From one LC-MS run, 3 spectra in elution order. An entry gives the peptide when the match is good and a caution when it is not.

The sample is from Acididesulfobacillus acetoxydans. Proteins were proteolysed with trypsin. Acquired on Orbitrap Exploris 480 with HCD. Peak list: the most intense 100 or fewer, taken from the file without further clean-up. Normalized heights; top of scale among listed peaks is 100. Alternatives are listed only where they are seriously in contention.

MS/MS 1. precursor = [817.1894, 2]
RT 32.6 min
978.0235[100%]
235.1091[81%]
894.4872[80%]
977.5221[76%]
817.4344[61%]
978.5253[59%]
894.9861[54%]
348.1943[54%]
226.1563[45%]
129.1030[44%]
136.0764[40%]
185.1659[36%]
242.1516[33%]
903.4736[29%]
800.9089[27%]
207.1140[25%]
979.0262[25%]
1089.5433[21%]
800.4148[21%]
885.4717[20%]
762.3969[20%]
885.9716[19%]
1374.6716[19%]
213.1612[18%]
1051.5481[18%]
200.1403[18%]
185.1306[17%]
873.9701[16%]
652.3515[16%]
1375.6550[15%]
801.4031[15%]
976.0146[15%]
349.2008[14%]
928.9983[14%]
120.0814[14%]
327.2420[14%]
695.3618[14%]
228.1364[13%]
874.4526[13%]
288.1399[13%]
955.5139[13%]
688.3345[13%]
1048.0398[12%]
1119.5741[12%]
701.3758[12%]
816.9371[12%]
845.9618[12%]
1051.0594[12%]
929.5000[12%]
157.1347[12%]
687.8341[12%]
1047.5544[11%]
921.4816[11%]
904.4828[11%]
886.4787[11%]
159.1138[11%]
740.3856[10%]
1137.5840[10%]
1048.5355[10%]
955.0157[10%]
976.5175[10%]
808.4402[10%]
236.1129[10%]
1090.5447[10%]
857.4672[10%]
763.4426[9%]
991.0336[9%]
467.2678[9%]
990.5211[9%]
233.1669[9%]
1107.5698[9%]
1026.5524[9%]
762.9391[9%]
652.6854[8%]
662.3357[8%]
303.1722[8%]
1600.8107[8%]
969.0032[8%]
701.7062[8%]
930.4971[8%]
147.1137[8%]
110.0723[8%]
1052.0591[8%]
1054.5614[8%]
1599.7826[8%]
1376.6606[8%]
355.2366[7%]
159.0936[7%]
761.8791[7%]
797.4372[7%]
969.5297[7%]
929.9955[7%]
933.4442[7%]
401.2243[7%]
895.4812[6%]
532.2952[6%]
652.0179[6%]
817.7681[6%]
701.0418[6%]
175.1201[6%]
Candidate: unassigned
Neutral mass: 1632.364 Da

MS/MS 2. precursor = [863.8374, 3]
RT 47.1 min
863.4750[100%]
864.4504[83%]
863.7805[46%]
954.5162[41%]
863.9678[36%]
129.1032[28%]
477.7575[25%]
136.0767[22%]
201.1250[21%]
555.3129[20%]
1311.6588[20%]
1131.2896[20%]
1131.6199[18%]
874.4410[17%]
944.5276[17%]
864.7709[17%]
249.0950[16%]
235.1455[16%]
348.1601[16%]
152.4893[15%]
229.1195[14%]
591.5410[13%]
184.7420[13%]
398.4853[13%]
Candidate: unidentified
Neutral mass: 2588.490 Da

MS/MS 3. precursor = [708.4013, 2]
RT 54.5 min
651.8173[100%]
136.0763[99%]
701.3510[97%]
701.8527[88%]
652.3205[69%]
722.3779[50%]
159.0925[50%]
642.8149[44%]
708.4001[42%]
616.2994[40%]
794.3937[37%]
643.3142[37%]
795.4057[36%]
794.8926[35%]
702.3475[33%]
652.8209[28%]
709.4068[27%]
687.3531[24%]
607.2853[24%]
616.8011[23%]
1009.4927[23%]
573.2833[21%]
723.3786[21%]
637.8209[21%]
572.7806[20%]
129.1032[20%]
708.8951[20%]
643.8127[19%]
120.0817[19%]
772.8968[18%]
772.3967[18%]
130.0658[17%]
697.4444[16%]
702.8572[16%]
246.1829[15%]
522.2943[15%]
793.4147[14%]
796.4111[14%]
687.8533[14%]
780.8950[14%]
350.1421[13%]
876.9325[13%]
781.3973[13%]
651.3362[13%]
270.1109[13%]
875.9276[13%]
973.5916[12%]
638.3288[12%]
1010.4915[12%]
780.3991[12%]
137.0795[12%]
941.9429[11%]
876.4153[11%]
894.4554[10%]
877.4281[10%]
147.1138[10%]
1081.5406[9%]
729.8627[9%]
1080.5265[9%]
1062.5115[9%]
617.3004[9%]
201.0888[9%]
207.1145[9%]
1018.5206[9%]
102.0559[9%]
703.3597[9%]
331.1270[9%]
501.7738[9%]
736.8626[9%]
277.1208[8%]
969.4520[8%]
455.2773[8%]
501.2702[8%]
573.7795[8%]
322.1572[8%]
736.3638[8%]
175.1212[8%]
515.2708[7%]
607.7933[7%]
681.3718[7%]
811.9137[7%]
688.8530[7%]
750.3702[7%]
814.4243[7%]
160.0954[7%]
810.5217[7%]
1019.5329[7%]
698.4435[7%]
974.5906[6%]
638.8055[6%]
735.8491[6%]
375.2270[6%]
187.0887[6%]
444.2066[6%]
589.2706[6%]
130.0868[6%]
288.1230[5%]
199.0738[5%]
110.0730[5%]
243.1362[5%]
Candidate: EIVGSSQAIERVK [0.35]; else another sequence or form [0.65]
Neutral mass: 1414.788 Da
Assignments: 102.06 is a1, 129.10 is y1-H2O, 130.09 is y1-NH3, 147.11 is y1, 243.14 is b2, 246.18 is y2, 697.44 is y6-H2O, 698.44 is y6-H2O+i, 701.35 is b7, 708.40 is precursor^2, 772.40 is b8
Probable second peptide in the scan: AGGRIPENPHDSAVWYADTAAEFEVK/4 at m/z 708.35, with 375.23 is y3, 455.28 is b5, 522.29 is y4, 651.34 is y5, 681.37 is b7, 722.38 is y6, 793.41 is y7, 1009.49 is y9, 1080.53 is y10